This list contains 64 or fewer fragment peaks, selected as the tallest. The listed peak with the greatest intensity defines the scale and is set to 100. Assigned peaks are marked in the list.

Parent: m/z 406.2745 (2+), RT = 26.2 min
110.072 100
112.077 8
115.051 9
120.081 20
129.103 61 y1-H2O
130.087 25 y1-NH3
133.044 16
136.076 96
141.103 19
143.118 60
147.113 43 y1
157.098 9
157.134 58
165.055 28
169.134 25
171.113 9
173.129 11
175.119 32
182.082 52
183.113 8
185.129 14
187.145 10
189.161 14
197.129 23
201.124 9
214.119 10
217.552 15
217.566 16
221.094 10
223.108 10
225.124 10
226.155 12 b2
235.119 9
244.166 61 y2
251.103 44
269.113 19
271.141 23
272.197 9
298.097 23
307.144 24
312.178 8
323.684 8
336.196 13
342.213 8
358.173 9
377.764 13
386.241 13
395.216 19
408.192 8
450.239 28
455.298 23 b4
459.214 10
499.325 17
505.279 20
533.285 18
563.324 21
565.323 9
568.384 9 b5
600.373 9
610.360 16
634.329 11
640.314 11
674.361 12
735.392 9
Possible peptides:
1) PKTKIPK (very weak)
2) NKIVIPK (very weak)

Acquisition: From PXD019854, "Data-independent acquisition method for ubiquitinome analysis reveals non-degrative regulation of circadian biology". Sample from Homo sapiens. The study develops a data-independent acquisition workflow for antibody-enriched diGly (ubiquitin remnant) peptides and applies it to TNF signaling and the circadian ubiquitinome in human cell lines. Lysis in SDC buffer, reduction/alkylation, trypsin/LysC digestion; basic reversed-phase fractionation into 96 fractions concatenated into pools; K-ε-GG antibody diGly enrichment; nanoLC (50 cm C18) on Q Exactive HF-X, DDA Top12 HCD for library. Experimental condition: strain: U2OS; material: cells; treatment: MG132 (proteasome inhibitor); dose: 10 µM; time: 4 h; medium: DMEM with 10% fetal bovine serum; extract: diGly (K-ε-GG) antibody enrichment; fraction: pool P1. Proteins were digested with trypsin. The peptide ions were fragmented by HCD.